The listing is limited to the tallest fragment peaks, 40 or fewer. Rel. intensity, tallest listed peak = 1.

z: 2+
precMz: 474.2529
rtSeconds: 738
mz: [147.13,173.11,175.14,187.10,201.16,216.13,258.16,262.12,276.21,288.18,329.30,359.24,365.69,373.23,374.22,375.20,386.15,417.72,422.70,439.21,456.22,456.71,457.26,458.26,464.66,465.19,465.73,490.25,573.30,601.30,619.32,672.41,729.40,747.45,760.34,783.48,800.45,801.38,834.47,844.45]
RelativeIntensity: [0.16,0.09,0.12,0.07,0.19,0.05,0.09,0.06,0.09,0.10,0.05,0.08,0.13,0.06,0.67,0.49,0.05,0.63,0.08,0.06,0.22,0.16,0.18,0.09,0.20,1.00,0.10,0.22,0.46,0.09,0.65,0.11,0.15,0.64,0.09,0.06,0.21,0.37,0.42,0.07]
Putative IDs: {"LSKEDVEK": "high, 99%"}
Mods: none; Elemental formula: C40H70N10O16; Monoisotopic mass: 946.4971 Da; Precursor error: -6.2 ppm; Neutral mass: 946.491 Da; Residues the ladder does not order: none
Ions assigned:
| m/z | ion |
|---|---|
| 147.13 | y1 |
| 276.21 | y2 |
| 490.25 | y4 |
| 619.32 | y5 |
| 747.45 | y6 |
| 374.22 | y6++ |
| 834.47 | y7 |
| 417.72 | y7++ |
| 201.16 | b2 |
| 329.30 | b3 |
| 573.30 | b5 |
| 672.41 | b6 |
| 801.38 | b7 |
| 258.16 | y2-H2O |
| 601.30 | y5-H2O |
| 729.40 | y6-H2O |
| 783.48 | b7-H2O |
| 173.11 | a2 |
| 465.19 | precursor-H2O++ |

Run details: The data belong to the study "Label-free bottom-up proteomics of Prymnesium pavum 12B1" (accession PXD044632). Sample from Prymnesium parvum. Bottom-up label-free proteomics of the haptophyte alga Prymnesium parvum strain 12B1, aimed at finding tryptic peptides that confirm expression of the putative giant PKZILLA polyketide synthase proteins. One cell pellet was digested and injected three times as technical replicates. Conditions of this sample: strain: 12B1; material: lyophilized cell pellet; extract: tryptic peptides (urea/SDS lysate). The digestion used trypsin. Instrument used: Orbitrap Fusion. Fragmentation used: CID. Expect fragment mass errors of up to 0.5 m/z.